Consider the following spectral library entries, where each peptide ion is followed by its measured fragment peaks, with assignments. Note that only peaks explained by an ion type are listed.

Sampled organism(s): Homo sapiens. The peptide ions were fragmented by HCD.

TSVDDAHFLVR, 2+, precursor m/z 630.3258
120.081, 27 imm. F
161.092, 19 a2
175.119, 89 y1
189.086, 64 b2
270.145, 68 b3-H2O
274.188, 17 y2
387.270, 26 y3
403.177, 18 b4
534.338, 100 y4
671.396, 82 y5
742.433, 71 y6
857.462, 30 y7
972.487, 82 y8
Confidence: probable

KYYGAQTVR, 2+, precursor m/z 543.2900
136.076, 8 imm. Y
175.119, 15 y1
274.156, 4 b2-H2O
275.139, 8 b2-NH3
292.166, 3 b2
420.185, 4 int. YGAQ
437.221, 7 b3-H2O
503.295, 5 y4
574.330, 5 y5
631.355, 38 y6
794.414, 100 y7
940.456, 4 y8-NH3
957.477, 74 y8
Confidence: confident

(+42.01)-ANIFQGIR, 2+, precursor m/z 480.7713
114.056, 21 b1
120.082, 8 imm. F
158.094, 3 y1-NH3
175.120, 13 y1
228.100, 46 b2
288.206, 2 y2
313.189, 13 a3
328.199, 2 y3-NH3
333.156, 3 int. FQG
341.186, 9 b3
345.227, 18 y3
456.259, 10 y4-NH3
473.288, 37 y4
620.357, 100 y5
733.442, 17 y6
847.488, 7 y7
Confidence: confident

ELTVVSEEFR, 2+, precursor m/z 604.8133
120.082, 8 imm. F
173.129, 21 int. TV-CO
175.120, 15 y1
183.114, 10 int. TV-H2O
201.124, 55 int. TV
215.140, 43 a2
225.125, 22 b2-H2O
243.135, 12 b2
305.162, 7 y2-NH3
322.189, 37 y2
326.173, 37 b3-H2O
344.184, 6 b3
425.241, 15 b4-H2O
451.234, 14 y3
580.276, 10 y4
667.308, 92 y5
748.369, 5 y6-H2O
766.377, 100 y6
865.447, 24 y7
966.493, 28 y8
Confidence: confident

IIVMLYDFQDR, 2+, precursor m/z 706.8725
136.077, 25 imm. Y
175.121, 19 y1
199.182, 83 a2
203.122, 11 int. VM-CO
227.177, 86 b2
231.118, 12 int. VM
326.245, 22 b3
565.278, 18 y4
680.303, 25 y5
843.363, 100 y6
956.451, 63 y7
1087.493, 76 y8
1186.561, 91 y9
Confidence: confident

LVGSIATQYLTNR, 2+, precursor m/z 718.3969
175.119, 6 y1
185.164, 51 a2
213.159, 36 b2
240.134, 6 int. GSI-H2O
258.144, 5 int. GSI
270.180, 10 b3
289.161, 10 y2
329.183, 5 int. LTN
329.220, 4 a4
339.202, 17 b4-H2O
357.212, 19 b4
390.209, 28 y3
452.286, 21 b5-H2O
470.297, 13 b5
503.292, 16 y4
523.323, 8 b6-H2O
541.336, 7 b6
603.316, 13 y11-H2O++
612.321, 9 y11++
624.368, 5 b7-H2O
661.857, 7 y12++
666.355, 30 y5
709.393, 29 prec-H2O++
770.436, 4 b8
794.415, 26 y6
895.460, 62 y7
933.499, 4 b9
948.490, 5 y8-H2O
949.480, 5 y8-NH3
966.497, 100 y8
1079.583, 25 y9
1166.615, 8 y10
1205.627, 5 y11-H2O
1223.635, 76 y11
Confidence: confident